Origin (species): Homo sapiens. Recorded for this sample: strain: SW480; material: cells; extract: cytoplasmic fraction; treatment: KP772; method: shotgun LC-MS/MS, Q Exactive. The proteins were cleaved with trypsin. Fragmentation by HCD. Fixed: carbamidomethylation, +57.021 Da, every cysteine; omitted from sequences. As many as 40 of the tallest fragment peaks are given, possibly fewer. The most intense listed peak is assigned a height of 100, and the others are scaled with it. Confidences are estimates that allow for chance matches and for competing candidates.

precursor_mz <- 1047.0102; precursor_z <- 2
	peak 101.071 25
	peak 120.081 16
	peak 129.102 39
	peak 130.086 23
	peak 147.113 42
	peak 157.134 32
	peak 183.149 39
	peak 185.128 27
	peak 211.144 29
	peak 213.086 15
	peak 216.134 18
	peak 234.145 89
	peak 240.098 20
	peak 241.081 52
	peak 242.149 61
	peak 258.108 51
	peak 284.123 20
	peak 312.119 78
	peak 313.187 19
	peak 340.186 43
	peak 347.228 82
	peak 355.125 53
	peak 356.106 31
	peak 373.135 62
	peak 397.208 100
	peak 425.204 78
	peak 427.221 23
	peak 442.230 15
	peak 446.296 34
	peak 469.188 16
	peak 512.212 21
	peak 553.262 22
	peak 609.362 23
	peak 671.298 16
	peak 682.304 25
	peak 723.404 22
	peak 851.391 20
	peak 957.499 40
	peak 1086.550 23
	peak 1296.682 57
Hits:
* (-17.03)-QEALQEDPLESFNYVLSK 0.99
Modified residues: cyclisation to pyroglutamate on the N-terminus; Mass error: +2.8 ppm; Matched intensity: 94%; Backbone bonds with an ion: 14 of 17; From protein: DNA excision repair protein ERCC-6-like (ERCC6L, Q2NKX8); Protein positions: 854-871; Observed mass: 2092.006 Da
Fragment annotation:
101.071,imm Q
120.081,imm F
129.102,y(1)-H2O+
130.086,y(1)-NH3+
147.113,y(1)+
157.134,internal AL-CO
183.149,internal PL-CO
185.128,internal AL
211.144,internal PL
213.086,a(2)+
216.134,y(2)-H2O+
234.145,y(2)+
240.098,internal QE-H2O
241.081,b(2)+
242.149,internal LQ
258.108,internal QE
284.123,a(3)+
312.119,b(3)+
313.187,internal ALQ
340.186,internal PLE
347.228,y(3)+
355.125,internal QED-H2O
373.135,internal QED
397.208,a(4)+
425.204,b(4)+
427.221,internal PLES
442.230,internal EALQ
446.296,y(4)+
512.212,internal SFNY
553.262,b(5)+
609.362,y(5)+
682.304,b(6)+
723.404,y(6)+
957.499,y(8)+
1086.550,y(9)+
1296.682,y(11)+